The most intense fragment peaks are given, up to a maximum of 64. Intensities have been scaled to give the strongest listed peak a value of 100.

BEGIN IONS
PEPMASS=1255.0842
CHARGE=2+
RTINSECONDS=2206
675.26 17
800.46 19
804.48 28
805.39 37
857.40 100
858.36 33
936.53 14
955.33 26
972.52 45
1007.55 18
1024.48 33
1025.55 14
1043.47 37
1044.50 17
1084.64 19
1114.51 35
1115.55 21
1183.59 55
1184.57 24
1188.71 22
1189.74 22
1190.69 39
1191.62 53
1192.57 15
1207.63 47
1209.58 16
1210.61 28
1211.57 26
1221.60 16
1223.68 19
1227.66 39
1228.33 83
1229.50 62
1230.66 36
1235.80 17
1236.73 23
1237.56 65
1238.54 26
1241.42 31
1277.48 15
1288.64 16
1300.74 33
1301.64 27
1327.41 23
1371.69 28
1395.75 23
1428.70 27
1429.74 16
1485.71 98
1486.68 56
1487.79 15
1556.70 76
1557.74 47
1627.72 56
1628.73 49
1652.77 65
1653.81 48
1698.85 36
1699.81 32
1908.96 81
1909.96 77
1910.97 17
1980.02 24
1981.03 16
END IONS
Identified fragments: 857.40 -> y11 | 1485.71 -> y19 | 1908.96 -> y24 | 1909.96 -> y24 iso1 | 1556.70 -> y20 | 1652.77 -> b19 | 1229.50 -> y15 | 1627.72 -> y21 | 1486.68 -> y19 iso1 | 1191.62 -> b14-H2O | 1628.73 -> y21 iso1 | 1653.81 -> b19 iso1 | 1557.74 -> y20 iso1 | 972.52 -> y12 | 1043.47 -> y13 | 1698.85 -> y22 | 1230.66 -> y15 iso1 | 1114.51 -> y14 | 1024.48 -> b11 | 858.36 -> y11 iso1 | 1300.74 -> y16 | 1699.81 -> y22 iso1 | 1371.69 -> y17 | 1301.64 -> y16 iso1 | 1428.70 -> y18 | 955.33 -> y12-NH3 or y24^2 | 1980.02 -> y25 | 1395.75 -> b16 | 1115.55 -> y14 iso1 | 800.46 -> y10 | 1007.55 -> b11-NH3 | 1044.50 -> y13 iso1 | 1209.58 -> b14 | 1981.03 -> y25 iso1 | 1429.74 -> y18 iso1 | 936.53 -> b10-NH3 | 1025.55 -> b11 iso1
Putative peptide: NQTADAPLAAAGGAADAADGPGGGGAADAK
Conf.: 0.99
Modifications: none; Molecular formula: C101H161N33O42; Monoisotopic mass: 2508.1477 Da; Bond coverage: 15 of 29; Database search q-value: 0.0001; Protein match: Protease Do-like PDZ domain-containing protein (CHLRE_13g579901v5, A0A2K3D0A8); Protein's organism: Chlamydomonas reinhardtii; Stretches of unproven order: N1-D5, P7-L8, P21-K30

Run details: Biological source: Chlamydomonas reinhardtii. Sample conditions: run type: fraction series; material: whole cells; fraction: 50. Digestion: trypsin. Ions fragmented via CID. Fragment tolerance: 0.5 m/z.